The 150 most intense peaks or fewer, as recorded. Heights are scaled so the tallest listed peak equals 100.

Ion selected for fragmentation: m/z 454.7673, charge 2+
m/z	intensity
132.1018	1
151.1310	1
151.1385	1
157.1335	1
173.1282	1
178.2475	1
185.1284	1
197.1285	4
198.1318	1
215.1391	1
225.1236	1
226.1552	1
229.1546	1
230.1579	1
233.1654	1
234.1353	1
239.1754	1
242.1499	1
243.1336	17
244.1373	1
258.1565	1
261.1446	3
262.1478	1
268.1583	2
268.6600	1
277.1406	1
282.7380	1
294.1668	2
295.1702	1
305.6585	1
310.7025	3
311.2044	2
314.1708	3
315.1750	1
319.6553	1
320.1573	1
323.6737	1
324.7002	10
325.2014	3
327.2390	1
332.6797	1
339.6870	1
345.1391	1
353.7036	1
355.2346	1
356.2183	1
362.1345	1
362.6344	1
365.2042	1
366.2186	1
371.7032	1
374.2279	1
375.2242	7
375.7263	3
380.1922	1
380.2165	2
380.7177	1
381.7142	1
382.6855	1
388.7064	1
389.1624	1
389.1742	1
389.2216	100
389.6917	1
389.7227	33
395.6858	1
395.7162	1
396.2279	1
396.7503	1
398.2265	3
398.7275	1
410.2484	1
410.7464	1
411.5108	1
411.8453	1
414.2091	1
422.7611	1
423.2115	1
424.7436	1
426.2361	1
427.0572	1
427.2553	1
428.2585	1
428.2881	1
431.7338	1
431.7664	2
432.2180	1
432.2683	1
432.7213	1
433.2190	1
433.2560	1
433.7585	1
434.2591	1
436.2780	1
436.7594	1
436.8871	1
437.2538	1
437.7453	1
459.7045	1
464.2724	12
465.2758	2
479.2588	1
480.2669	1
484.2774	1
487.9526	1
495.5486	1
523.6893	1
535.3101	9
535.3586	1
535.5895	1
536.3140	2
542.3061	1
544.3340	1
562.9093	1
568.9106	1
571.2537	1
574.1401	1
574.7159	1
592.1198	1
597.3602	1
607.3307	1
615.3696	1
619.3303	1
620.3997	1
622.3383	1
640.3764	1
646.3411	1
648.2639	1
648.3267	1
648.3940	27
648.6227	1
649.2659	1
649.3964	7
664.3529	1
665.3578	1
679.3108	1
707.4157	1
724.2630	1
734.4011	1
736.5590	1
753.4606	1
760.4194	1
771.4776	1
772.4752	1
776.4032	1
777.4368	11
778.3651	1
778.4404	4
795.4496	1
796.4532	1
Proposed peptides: {"HRAVALEL": "90%", "RHLQIEI": "10%"}
Modifications: none
Calculated mass: 907.5240 Da
Share of listed intensity explained: 81%
Bond coverage: 7 of 7
Protein match: Meiotic recombination protein REC8 homolog (REC8, O95072)
Protein positions: 483-490
Organism: Homo sapiens
Observed mass: 907.520 Da
Explained peaks (top candidate):
132.10 y1
261.14 y2
374.23 y3
544.33 y5
615.37 y6
771.48 y7
294.17 b2
365.20 b3
464.27 b4
535.31 b5
268.16 b5²⁺
648.39 b6
324.70 b6²⁺
777.44 b7
389.22 b7²⁺
243.13 y2-H2O
356.22 y3-H2O
427.26 y4-H2O
597.36 y6-H2O
753.46 y7-H2O
277.14 b2-NH3
380.22 b7-H2O²⁺
436.28 a4
620.40 a6
157.13 internal AL-CO
185.13 internal AL
242.15 internal AVA
314.17 internal ALE
355.23 internal AVAL
244.14 y2-H2O iso1
262.15 y2 iso1
268.66 b5²⁺ iso1
295.17 b2 iso1
315.18 internal ALE iso1
325.20 b6²⁺ iso1
380.72 b7-H2O²⁺ iso1
389.72 b7²⁺ iso1
428.26 y4-H2O iso1
465.28 b4 iso1
536.31 b5 iso1
649.40 b6 iso1
772.48 y7 iso1
778.44 b7 iso1

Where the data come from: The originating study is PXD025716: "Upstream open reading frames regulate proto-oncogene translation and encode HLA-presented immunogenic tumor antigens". The sample originates from Homo sapiens. Sample conditions: material: CD34-enriched hematopoietic progenitor cells from mobilized blood; clinical group: benign (no hematological malignancy); extract: HLA class I peptides (W6/32 immunoaffinity); method: nano-LC-MS/MS, Orbitrap Fusion Lumos, CID, positive. The peptides were not produced by a protease digestion step. Tandem mass spectra were obtained by CID.